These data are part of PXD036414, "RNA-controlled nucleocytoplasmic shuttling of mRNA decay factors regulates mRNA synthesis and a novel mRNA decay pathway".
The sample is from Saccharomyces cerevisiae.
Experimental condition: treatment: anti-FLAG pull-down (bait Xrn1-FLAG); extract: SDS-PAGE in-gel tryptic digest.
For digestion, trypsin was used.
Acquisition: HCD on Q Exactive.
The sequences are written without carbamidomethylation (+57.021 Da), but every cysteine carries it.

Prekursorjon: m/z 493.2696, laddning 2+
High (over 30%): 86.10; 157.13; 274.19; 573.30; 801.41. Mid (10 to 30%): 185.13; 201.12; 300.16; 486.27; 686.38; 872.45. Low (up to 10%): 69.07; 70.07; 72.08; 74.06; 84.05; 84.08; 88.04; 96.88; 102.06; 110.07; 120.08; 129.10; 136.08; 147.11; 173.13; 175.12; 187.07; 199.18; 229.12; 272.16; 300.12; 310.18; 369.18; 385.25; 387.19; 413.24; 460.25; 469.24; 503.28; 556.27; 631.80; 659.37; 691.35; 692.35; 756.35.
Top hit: IADISPDVR [0.99]
Elemental formula: C42H72N12O15
Share of listed intensity explained: 89%
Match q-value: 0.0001
Protein match: Sister chromatid cohesion protein PDS5 (PDS5, Q04264)
Species: Saccharomyces cerevisiae
Precursor neutral mass: 984.525 Da
Order not shown by the fragments: P6-D7
Explained peaks:
ion	m/z
imm(P)	70.07
imm(V)	72.08
imm(L/I)	86.10
imm(D)	88.04
a2	157.13
IS-28 internal	173.13
y1	175.12
b2	185.13
AD internal	187.07
IS internal	201.12
DI internal	229.12
a3	272.16
y2	274.19
b3	300.16
a4	385.25
ADIS internal	387.19
b4	413.24
y4-17	469.24
y4	486.27
y5-17	556.27
y5	573.30
y6	686.38
y7	801.41
y8	872.45